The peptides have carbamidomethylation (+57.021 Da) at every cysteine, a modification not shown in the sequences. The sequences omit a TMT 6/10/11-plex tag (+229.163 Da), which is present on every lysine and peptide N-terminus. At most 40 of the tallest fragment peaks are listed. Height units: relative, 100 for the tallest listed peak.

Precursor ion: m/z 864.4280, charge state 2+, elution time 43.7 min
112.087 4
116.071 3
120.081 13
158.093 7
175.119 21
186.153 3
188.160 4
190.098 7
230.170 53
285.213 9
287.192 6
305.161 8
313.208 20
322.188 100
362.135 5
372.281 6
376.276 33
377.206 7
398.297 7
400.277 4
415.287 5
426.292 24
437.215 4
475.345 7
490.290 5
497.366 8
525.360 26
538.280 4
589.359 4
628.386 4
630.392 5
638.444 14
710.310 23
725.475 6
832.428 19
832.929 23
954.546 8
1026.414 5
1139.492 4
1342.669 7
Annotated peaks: 322.188 (y2); 230.170 (tag ion); 525.360 (b3-CH4SO); 426.292 (b2-CH4SO); 832.929 (precursor-CH4SO²⁺ 13C); 710.310 (y6); 175.119 (y1); 832.428 (precursor-CH4SO²⁺); 638.444 (b4-CH4SO); 120.081 (imm. F); 954.546 (b8-CH4SO); 305.161 (y2-NH3); 158.093 (y1-NH3); 377.206 (b1); 1342.669 (b12-CH4SO); 725.475 (b5-CH4SO); 1026.414 (y10); 490.290 (b2); 112.087 (imm. R-NH3); 589.359 (b3); 437.215 (y3); 1139.492 (y11)
Possible peptides: {"M[Oxidation]LVISGGDGSEDFR": "99%"}
Mods: oxidation on M1
Formula: C70[13C]4H119N18[15N]O26S
Bond coverage: 8 of 13
Protein match: Rho guanine nucleotide exchange factor 17 (Arhgef17, Q80U35)
Residues: 2018-2031
Organism: Mus musculus

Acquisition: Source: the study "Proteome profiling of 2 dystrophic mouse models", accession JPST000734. Sample origin: Mus musculus. Proteome profiling of tibialis anterior muscle from wild-type C57BL/6 mice and two dystrophin-deficient Duchenne muscular dystrophy models (mdx and mdx52) at three ages, with three mice per group. Each age was analysed as one TMT10 set containing all three genotypes, then fractionated by peptide isoelectric focusing. Experimental condition: strain: C57BL/6 background; material: tibialis anterior muscle; health: mixed: healthy and Duchenne muscular dystrophy models; multiplexed genotypes: wild type, mdx, mdx52 (3 mice each); fraction: IEF fraction 14. Enzymatic digestion was performed using trypsin. These are HCD spectra acquired on Q Exactive.